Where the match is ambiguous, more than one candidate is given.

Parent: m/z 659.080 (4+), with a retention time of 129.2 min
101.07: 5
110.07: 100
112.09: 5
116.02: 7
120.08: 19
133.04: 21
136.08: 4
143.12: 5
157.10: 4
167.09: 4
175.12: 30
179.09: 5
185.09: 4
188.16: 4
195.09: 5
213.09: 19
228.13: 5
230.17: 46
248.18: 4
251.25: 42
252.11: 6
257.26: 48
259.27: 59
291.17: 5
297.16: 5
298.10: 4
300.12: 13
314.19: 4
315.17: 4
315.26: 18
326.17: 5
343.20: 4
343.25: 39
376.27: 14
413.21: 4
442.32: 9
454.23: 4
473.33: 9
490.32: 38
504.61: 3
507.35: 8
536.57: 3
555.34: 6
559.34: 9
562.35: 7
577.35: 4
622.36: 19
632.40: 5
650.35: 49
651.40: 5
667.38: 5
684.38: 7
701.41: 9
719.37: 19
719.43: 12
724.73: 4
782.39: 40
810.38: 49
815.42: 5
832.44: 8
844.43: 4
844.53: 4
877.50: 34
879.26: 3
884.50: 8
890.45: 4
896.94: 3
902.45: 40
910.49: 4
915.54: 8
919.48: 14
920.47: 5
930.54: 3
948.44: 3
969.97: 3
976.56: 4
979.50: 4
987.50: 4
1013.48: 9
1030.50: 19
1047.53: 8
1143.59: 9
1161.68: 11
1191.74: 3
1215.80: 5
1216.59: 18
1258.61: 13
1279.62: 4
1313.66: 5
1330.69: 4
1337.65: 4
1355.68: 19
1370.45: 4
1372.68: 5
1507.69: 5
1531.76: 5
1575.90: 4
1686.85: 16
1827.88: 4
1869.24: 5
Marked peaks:
m/z 175.12: y1 +R
m/z 832.44: y6
m/z 919.48: y7 +S
m/z 1047.53: y8 +Q
m/z 815.42: y14++
m/z 1686.85: y15 +G
m/z 343.25: b1 +[TMT6plex]-I
m/z 490.32: b2 +F
m/z 650.35: b3 +C[Carbamidomethyl]
m/z 810.38: b4 +C[Carbamidomethyl]
m/z 314.19: y2-NH3
m/z 555.34: y4-NH3
m/z 684.38: y5-NH3
m/z 902.45: y7-NH3
m/z 1030.50: y8-NH3
m/z 1143.59: y9-NH3
m/z 1258.61: y10-NH3
m/z 1355.68: y11-NH3
m/z 315.26: a1
m/z 622.36: a3
m/z 782.39: a4
m/z 157.10: int SP-CO
m/z 167.09: int HG-CO
m/z 185.09: int SP
m/z 195.09: int HG
m/z 213.09: int PD
m/z 228.13: int GGL
m/z 252.11: int HGG
m/z 298.10: int C[Carbamidomethyl]H
m/z 300.12: int SPD
m/z 315.17: int GGLS
m/z 326.17: int PDL
m/z 454.23: int PDLQ
m/z 101.07: immonium Q
m/z 110.07: immonium H
m/z 112.09: immonium R-NH3
m/z 120.08: immonium F
m/z 133.04: immonium C(cam)
m/z 230.17: intact tag
Top hit: [TMT6plex]-IFC[Carbamidomethyl]C[Carbamidomethyl]HGGLSPDLQSMEQIRR
P(correct): 0.99
PTMs: a TMT 6/10/11-plex tag on the N-terminus, carbamidomethylation on C3 and carbamidomethylation on C4; Matched intensity: 58%; Bonds covered: 10 of 19; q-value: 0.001

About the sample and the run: Sample: Mytilus galloprovincialis. Sample details: run type: fraction series; material: gills; mixed conditions: control, solvent control (acetone) and TDCPP 10 µg/L at 7 and 28 days; extract: high pH reversed-phase peptide fraction; fraction: fraction 7. Proteolysis: trypsin. The instrument was LTQ Orbitrap Elite.